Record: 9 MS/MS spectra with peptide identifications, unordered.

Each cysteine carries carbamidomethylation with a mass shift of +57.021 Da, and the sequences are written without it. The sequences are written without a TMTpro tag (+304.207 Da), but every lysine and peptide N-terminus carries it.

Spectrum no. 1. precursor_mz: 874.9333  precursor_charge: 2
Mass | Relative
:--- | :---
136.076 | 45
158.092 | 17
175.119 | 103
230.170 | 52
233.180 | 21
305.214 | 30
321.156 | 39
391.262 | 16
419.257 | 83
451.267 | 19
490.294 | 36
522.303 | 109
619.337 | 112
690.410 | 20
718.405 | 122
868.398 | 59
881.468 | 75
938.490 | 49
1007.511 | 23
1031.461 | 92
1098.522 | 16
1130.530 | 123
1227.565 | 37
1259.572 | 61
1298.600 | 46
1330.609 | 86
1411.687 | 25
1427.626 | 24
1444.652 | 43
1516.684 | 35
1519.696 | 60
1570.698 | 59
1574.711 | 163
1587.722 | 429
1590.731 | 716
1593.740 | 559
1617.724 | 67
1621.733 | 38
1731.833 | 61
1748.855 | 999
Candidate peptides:
  NAEVYGCEALYR (99%)
Annotation: {"imm Y": 136.08, "y1-NH3": 158.09, "y1": 175.12, "whole tag": 305.21, "y2-NH3": 321.16, "a1": 391.26, "b1": 419.26, "y3": 451.27, "b2": 490.29, "y4": 522.30, "b3": 619.34, "a4": 690.41, "b4": 718.41, "y7": 868.40, "b5": 881.47, "b6": 938.49, "y8": 1031.46, "b7": 1098.52, "y9": 1130.53, "b8": 1227.57, "y10": 1259.57, "b9": 1298.60, "y11": 1330.61, "b10": 1411.69, "prec": 1748.86}

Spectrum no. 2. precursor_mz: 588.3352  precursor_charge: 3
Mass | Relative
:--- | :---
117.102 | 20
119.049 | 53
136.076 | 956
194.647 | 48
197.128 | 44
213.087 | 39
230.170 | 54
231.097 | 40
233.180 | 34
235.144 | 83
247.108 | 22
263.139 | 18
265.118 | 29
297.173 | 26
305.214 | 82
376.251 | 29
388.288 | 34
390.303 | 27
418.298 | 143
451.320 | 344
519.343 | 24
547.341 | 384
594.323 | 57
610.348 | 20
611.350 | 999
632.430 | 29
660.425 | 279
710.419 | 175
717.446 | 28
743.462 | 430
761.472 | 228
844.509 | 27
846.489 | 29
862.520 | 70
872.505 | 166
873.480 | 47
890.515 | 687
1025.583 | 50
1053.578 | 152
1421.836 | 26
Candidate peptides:
  LELTEYVCK (99%)
Annotation: {"imm Y": 136.08, "internal-TE-H2O": 213.09, "internal-TE": 231.10, "internal-YV-CO": 235.14, "internal-YV": 263.14, "whole tag": 305.21, "a1": 390.30, "b1": 418.30, "y1": 451.32, "a2": 519.34, "b2": 547.34, "y2-NH3": 594.32, "y2": 611.35, "a3": 632.43, "b3": 660.43, "y3": 710.42, "b4-H2O": 743.46, "b4": 761.47, "a5": 862.52, "b5-H2O": 872.51, "y4": 873.48, "b5": 890.52, "a6": 1025.58, "b6": 1053.58}

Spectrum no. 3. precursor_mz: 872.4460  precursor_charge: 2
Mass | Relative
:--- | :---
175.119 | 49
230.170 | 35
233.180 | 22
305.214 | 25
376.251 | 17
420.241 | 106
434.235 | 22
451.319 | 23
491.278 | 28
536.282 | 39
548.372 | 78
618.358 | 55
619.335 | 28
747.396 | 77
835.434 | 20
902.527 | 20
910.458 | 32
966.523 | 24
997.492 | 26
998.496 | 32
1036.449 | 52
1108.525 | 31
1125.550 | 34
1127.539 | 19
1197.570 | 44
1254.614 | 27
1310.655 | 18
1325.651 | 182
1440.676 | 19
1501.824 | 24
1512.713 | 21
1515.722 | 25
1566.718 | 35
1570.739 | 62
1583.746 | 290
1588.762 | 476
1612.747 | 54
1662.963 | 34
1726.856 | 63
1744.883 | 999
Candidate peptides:
  DAQQYSEALASTR (99%)
Annotation: {"y1": 175.12, "whole tag": 305.21, "b1": 420.24, "y4": 434.24, "b2": 491.28, "y6": 618.36, "b3": 619.34, "b4": 747.40, "b5": 910.46, "b6": 997.49, "b6 isotope": 998.50, "b7-H2O": 1108.53, "y10": 1125.55, "b8": 1197.57, "b9": 1310.66}

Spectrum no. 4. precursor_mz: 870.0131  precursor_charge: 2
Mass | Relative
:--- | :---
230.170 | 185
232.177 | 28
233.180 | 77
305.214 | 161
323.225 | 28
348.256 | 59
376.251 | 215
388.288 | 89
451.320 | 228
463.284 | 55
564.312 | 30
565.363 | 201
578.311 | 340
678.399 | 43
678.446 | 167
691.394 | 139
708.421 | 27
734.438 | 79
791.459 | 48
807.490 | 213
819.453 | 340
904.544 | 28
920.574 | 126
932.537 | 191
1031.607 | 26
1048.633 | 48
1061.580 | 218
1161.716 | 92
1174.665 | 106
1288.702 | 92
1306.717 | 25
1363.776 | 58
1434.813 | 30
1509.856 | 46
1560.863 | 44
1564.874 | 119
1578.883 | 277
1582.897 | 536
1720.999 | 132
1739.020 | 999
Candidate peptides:
  ASDLQIELNK (99%)
Annotation: {"whole tag": 305.21, "a1": 348.26, "b1": 376.25, "y1": 451.32, "b2": 463.28, "y2": 565.36, "b3": 578.31, "y3": 678.45, "b4": 691.39, "a5": 791.46, "y4": 807.49, "b5": 819.45, "a6": 904.54, "y5": 920.57, "b6": 932.54, "y6-NH3": 1031.61, "y6": 1048.63, "b7": 1061.58, "y7": 1161.72, "b8": 1174.67, "b9": 1288.70, "y9": 1363.78, "prec": 1739.02}

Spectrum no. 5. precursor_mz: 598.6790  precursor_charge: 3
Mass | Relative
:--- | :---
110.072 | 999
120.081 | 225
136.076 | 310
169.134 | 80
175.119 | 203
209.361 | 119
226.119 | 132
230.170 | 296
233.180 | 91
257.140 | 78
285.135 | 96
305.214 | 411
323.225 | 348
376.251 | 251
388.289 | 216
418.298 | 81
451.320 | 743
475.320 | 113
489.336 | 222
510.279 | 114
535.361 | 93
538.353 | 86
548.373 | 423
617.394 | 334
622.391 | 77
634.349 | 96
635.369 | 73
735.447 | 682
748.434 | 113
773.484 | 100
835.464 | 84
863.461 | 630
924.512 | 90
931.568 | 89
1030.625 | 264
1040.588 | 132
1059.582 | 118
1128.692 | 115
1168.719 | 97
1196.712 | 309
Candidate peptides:
  ALQMDPVHFK (99%)
Annotation: {"imm H": 110.07, "imm F": 120.08, "internal-HF-CO": 257.14, "internal-HF": 285.14, "whole tag": 305.21, "b1": 376.25, "y1": 451.32, "b2": 489.34, "b3": 617.39, "y3": 735.45, "b4": 748.43, "a5": 835.46, "b5": 863.46, "y5": 931.57, "b7": 1059.58}

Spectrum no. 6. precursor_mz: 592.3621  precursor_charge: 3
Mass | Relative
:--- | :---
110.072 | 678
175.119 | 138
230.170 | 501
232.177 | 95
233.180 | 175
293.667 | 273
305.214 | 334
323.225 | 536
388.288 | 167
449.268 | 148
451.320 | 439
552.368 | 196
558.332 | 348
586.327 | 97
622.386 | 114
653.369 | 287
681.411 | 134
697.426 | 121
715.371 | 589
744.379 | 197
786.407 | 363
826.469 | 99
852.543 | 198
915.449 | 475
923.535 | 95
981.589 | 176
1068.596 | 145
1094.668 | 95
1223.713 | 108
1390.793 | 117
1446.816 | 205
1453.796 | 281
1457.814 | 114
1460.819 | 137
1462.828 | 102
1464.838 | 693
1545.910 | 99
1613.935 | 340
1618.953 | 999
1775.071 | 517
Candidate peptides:
  KDEIETK (90%)
Annotation: {"whole tag": 305.21, "y1": 451.32, "y2": 552.37, "y3": 681.41, "b2": 852.54, "y5": 923.54, "b3": 981.59, "b4": 1094.67, "b5": 1223.71, "prec": 1775.07}

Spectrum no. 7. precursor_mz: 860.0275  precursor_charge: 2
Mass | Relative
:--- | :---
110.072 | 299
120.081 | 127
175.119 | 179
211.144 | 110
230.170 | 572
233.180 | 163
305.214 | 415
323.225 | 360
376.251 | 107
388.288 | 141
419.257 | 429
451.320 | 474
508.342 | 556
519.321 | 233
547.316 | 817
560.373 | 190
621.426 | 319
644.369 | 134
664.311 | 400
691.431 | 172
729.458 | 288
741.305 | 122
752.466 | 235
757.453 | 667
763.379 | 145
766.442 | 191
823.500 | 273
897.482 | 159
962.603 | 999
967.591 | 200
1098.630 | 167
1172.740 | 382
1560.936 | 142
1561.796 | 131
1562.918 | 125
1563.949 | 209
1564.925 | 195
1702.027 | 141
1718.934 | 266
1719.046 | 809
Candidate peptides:
  NQPLPLMLGK (99%)
Annotation: {"internal-PL": 211.14, "whole tag": 305.21, "b1": 419.26, "y1": 451.32, "y2": 508.34, "a2": 519.32, "b2": 547.32, "y3": 621.43, "b3": 644.37, "a4": 729.46, "y4": 752.47, "b4": 757.45, "y6": 962.60, "b6": 967.59, "b7": 1098.63, "y8": 1172.74, "prec": 1719.05}

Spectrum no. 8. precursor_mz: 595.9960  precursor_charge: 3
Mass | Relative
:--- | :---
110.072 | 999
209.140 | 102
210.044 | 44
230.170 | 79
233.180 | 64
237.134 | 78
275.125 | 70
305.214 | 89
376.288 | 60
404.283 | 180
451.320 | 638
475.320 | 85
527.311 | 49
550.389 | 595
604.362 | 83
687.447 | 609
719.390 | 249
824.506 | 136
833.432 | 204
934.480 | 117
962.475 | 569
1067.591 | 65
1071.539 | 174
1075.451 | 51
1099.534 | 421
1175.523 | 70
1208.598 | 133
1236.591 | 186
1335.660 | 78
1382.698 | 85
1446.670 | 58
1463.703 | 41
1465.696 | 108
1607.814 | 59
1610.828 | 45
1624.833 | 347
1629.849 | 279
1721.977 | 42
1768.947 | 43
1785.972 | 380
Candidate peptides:
  VAEDNEHHVK (99%)
Annotation: {"imm H": 110.07, "internal-HV-CO": 209.14, "internal-HV": 237.13, "internal-HH": 275.13, "whole tag": 305.21, "a1": 376.29, "b1": 404.28, "y1": 451.32, "b2": 475.32, "y2": 550.39, "b3": 604.36, "y3": 687.45, "b4": 719.39, "y4": 824.51, "b5": 833.43, "a6": 934.48, "b6": 962.48, "y6": 1067.59, "a7": 1071.54, "b7": 1099.53, "a8": 1208.60, "b8": 1236.59, "b9": 1335.66, "y9": 1382.70, "prec": 1785.97}

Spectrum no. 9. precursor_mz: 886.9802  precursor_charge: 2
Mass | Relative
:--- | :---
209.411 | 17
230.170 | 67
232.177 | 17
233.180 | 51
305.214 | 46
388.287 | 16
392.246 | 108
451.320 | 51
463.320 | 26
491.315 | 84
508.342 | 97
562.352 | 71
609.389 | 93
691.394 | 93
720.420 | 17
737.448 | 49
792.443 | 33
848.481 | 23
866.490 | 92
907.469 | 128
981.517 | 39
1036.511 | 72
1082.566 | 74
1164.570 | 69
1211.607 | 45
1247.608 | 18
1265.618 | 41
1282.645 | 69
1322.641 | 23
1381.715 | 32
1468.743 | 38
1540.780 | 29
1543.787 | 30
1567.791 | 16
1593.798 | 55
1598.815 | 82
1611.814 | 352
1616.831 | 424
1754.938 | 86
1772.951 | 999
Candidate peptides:
  SVAETDEQTGK (99%)
Annotation: {"whole tag": 305.21, "b1": 392.25, "y1": 451.32, "a2": 463.32, "b2": 491.32, "y2": 508.34, "b3": 562.35, "y3": 609.39, "b4": 691.39, "y4-NH3": 720.42, "y4": 737.45, "b5": 792.44, "y5-H2O": 848.48, "y5": 866.49, "b6": 907.47, "y6": 981.52, "b7": 1036.51, "y7": 1082.57, "b8": 1164.57, "y8": 1211.61, "b9-H2O": 1247.61, "b9": 1265.62, "y9": 1282.65, "b10": 1322.64, "y10": 1381.72, "prec": 1772.95}

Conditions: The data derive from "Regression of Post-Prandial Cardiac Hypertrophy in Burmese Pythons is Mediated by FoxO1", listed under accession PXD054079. Organism of origin: Python bivittatus. The proteins underwent trypsin digestion. Instrument: Q Exactive HF-X. The peak lists were processed by MaxQuant, which moves fragments of known charge to their 1+ m/z.